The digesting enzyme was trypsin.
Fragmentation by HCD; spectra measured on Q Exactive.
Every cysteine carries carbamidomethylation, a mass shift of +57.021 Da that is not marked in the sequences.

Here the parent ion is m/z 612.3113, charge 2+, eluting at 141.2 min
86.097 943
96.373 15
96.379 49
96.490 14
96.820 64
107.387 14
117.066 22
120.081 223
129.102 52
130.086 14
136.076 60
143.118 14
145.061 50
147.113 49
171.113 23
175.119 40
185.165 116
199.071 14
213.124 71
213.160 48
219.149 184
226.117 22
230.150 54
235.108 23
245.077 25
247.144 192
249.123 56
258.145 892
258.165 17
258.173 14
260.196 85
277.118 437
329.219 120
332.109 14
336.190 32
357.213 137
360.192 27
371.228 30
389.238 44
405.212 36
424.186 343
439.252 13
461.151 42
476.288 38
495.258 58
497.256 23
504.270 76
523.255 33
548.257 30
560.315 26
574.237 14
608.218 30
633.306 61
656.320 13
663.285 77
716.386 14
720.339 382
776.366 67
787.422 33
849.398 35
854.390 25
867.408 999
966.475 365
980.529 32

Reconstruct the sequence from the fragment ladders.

The neutral mass calculated from the precursor m/z 612.3113 and charge 2+ is 1222.608 Da.

y ladder (C-terminus first), start = water + proton (19.018):
y1 147.113: +128.095 = K
y2 260.196: +113.083 = L/I
y3 389.238: +129.042 = E
y4 504.270: +115.032 = D
y5 633.306: +129.036 = E
y6 720.339: +87.033 = S
y7 867.408: +147.069 = F
y8 966.475: +99.067 = V
MH+ - last y ion: 257.14 = a gap that fits E + K, or R + T (order open)

b series, read from the N-terminus, starting from a proton (1.007):
b2 145.061: +144.054 = a gap that fits G + S (order open)
b3 258.145: +113.084 = L/I
b4 357.213: +99.068 = V

The steps fix <144.054>LVFSEDELK, where a mass stands for residues that they leave open. Any L could be I.

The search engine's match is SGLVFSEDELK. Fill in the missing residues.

SG weighs 144.053, for the gap of 144.054.
Total: 1222.608 Da calculated, 1222.608 Da from the precursor.

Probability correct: 99%
Interpreted peaks: 86.097 L/I immonium, 117.066 a2, 120.081 F immonium, 129.102 y1-H2O, 130.086 y1-NH3, 143.118 internal GL-CO, 145.061 b2, 147.113 y1, 171.113 internal GL, 185.165 internal LV-CO, 213.160 internal LV, 219.149 internal VF-CO, 230.150 a3, 235.108 internal FS, 245.077 internal ED, 247.144 internal VF, 258.145 b3, 260.196 y2, 329.219 a4, 332.109 internal SED, 357.213 b4, 371.228 y3-H2O, 389.238 y3, 461.151 internal SEDE, 504.270 y4, 633.306 y5, 720.339 y6, 849.398 y7-H2O, 867.408 y7, 966.475 y8